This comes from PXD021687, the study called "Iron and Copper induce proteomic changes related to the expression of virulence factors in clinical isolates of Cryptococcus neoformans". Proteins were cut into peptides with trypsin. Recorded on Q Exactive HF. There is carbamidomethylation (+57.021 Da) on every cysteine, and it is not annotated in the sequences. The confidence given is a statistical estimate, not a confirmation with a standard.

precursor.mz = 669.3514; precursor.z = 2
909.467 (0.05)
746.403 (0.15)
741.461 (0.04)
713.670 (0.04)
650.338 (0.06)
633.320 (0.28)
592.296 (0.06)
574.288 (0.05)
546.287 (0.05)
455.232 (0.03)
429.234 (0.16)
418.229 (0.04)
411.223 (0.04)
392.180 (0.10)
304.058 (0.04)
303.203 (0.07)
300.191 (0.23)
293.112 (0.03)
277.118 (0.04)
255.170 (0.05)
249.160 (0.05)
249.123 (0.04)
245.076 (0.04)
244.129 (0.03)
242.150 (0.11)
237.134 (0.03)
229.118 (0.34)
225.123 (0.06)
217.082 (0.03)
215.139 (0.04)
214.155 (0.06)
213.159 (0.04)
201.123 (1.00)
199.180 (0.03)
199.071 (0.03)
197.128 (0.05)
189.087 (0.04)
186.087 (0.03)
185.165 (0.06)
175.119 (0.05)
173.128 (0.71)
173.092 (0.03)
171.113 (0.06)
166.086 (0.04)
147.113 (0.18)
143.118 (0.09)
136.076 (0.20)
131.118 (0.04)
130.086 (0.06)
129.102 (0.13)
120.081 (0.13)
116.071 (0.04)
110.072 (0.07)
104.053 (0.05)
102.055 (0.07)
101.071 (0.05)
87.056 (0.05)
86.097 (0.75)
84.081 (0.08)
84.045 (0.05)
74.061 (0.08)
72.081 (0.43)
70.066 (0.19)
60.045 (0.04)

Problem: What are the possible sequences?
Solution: SIVEYISQDGVK, very high, 99%

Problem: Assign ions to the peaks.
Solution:
a1: 60.045
immonium V: 72.081
immonium E-H2O: 84.045
immonium K-NH3: 84.081
immonium L/I: 86.097
immonium Q: 101.071
immonium E: 102.055
y1-H2O: 129.102
y1-NH3: 130.086
immonium Y: 136.076
y1: 147.113
a2: 173.128
internal IV-CO: 185.165
b2: 201.123
internal IV: 213.159
internal VE: 229.118
internal EY: 293.112
b3: 300.191
y3: 303.203
internal VEY: 392.180
b4-H2O: 411.223
y4: 418.229
b4: 429.234
y5: 546.287
b5-H2O: 574.288
b5: 592.296
y6: 633.320
y7: 746.403
y8: 909.467

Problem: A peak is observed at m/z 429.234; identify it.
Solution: Ion: b4. m/z: 429.234. Corresponds to the first 4 residues (SIVE), charge 1+.